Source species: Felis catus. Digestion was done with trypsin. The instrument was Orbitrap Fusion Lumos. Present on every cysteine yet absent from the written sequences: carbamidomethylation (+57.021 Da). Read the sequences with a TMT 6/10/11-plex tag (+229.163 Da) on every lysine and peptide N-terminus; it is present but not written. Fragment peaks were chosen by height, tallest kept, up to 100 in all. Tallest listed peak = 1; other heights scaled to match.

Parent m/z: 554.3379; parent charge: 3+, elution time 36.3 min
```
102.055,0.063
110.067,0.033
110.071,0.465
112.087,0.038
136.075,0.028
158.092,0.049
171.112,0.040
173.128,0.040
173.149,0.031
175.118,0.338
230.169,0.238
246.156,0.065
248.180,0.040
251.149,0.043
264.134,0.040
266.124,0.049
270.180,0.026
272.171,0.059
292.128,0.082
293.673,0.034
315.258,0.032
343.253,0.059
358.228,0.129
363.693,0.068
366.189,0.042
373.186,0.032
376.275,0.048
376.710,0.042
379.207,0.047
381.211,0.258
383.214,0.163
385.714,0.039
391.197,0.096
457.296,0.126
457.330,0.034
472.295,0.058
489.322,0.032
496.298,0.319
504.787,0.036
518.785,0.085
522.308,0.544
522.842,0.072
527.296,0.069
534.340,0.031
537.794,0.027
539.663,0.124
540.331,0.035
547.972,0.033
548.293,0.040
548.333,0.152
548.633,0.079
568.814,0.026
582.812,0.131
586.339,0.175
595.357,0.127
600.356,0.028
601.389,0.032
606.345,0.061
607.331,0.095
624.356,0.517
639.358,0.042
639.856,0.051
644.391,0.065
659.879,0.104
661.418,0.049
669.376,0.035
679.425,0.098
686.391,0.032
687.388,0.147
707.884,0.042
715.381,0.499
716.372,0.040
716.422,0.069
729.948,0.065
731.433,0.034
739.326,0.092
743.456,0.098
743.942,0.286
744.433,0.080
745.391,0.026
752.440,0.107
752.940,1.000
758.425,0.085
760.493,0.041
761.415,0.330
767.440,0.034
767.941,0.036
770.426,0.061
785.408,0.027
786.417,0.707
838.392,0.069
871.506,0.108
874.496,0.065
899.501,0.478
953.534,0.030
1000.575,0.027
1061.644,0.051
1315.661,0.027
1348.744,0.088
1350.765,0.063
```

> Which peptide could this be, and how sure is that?
1. LEQSTIVKER	99%

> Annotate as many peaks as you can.
immonium E 102.06 | immonium R-NH3 112.09 | y1-NH3 158.09 | y1 175.12 | cleaved tag 230.17 | a1 315.26 | b1 343.25 | b2 472.30 | p-H2O^3+ 548.33 | y8^2+ 595.36 | b3 600.36 | y3-NH3 644.39 | y9^2+ 659.88 | y3 661.42 | b4-H2O 669.38 | b8^2+ 679.43 | b4 687.39 | y4-NH3 743.46 | b9^2+ 743.94 | y4 760.49 | b5-H2O 770.43 | b7 1000.58 | y7 1061.64